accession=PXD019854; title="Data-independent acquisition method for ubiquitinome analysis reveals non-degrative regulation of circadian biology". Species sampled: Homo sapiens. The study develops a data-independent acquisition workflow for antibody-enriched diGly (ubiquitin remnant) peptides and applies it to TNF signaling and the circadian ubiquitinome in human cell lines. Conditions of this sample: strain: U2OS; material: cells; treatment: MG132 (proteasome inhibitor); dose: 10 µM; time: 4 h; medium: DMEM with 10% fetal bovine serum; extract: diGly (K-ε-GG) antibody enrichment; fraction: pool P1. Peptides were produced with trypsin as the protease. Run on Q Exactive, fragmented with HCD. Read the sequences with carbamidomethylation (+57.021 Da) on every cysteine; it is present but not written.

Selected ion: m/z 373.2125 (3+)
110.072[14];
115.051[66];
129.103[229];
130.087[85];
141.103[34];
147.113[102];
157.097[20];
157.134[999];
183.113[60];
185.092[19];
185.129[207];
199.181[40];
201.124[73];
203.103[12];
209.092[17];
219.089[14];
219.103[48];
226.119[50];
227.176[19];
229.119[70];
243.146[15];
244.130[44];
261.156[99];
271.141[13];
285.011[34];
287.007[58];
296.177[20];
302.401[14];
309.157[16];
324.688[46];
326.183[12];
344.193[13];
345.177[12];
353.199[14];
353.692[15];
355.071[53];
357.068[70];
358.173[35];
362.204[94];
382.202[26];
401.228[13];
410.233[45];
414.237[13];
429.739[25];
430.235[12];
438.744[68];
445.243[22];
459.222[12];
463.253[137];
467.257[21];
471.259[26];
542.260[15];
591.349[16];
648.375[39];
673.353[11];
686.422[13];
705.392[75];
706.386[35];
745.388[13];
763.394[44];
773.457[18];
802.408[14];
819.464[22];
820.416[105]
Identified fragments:
157.134,a2
129.103,y1-H2O
185.129,b2
463.253,y4
820.416,y6
147.113,y1
261.156,y2
362.204,y3
130.087,y1-NH3
705.392,y5
201.124,int. LD-CO
229.119,int. LD
244.130,y2-NH3
199.181,int. IL-CO
358.173,int. DK[GG]
471.259,int. LDK[GG]
445.243,y4-H2O
467.257,y7++
185.092,int. TT-H2O
227.176,int. IL
243.146,y2-H2O
353.199,y5++
802.408,y6-H2O
344.193,y3-H2O
345.177,y3-NH3
459.222,int. DK[GG]T
203.103,int. TT
Match: AILDK[GG]TTNK
Match confidence: 99%
Runners-up: none found
Elemental formula: C47H84N14O17 | Precursor error: +1.6 ppm | Backbone bonds with an ion: 7 of 8 | Observed mass: 1116.616 Da | Residues the ladder does not order: A1-I2